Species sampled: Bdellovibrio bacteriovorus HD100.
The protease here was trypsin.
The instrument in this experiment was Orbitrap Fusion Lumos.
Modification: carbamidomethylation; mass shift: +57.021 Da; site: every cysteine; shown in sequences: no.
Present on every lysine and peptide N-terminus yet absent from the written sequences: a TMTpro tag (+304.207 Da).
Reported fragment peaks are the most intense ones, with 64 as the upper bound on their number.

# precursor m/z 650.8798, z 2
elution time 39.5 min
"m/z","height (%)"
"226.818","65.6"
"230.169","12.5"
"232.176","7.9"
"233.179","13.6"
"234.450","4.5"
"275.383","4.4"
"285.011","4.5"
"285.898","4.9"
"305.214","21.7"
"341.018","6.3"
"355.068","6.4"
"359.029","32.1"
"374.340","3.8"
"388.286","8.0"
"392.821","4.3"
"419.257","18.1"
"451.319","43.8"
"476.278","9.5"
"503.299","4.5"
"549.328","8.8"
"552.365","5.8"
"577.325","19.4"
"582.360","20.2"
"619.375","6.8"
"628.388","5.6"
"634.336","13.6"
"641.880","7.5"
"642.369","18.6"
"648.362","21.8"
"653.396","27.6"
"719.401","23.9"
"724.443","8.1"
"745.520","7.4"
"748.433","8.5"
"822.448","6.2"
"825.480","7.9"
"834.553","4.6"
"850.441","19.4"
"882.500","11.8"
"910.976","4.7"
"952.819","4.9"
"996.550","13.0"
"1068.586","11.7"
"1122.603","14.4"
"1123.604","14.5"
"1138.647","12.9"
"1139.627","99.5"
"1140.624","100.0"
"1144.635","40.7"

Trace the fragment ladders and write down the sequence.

The precursor at m/z 650.8798, charge 2+, has a neutral mass of 1299.745 Da.

y ladder from the C-terminus, baseline water + proton = 19.018:
y1 451.319: +432.301 = K(+304.21)
y2 582.360: +131.041 = M
y3 653.396: +71.036 = A
y5 825.480: +172.084 = possibly A + T
y6 882.500: +57.020 = G
Beyond the last y ion, up to the whole peptide (MH+): 418.25 = N with the terminal +304.21

b series read N-terminus first; origin at a proton (1.007):
b1 419.257: +418.250 = N with the terminal +304.21
b2 476.278: +57.021 = G
b3 577.325: +101.047 = T
b4 648.362: +71.037 = A
b5 719.401: +71.039 = A
b6 850.441: +131.040 = M
The gap from the last b ion to the whole peptide (MH+, less water) is 432.30, which corresponds to K(+304.21)

The sequence assigned to this spectrum is NGTAAMK, and its computed mass is 1299.747 Da.

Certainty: 0.99
Ions assigned:
| m/z | ion |
|---|---|
| 451.319 | y1 |
| 582.360 | y2 |
| 653.396 | y3 |
| 825.480 | y5 |
| 882.500 | y6 |
| 419.257 | b1 |
| 476.278 | b2 |
| 577.325 | b3 |
| 648.362 | b4 |
| 719.401 | b5 |
| 850.441 | b6 |
| 549.328 | a3 |
| 822.448 | a6 |
| 641.880 | prec-H2O^2 |
| 642.369 | prec-NH3^2 |
| 305.214 | tag ion |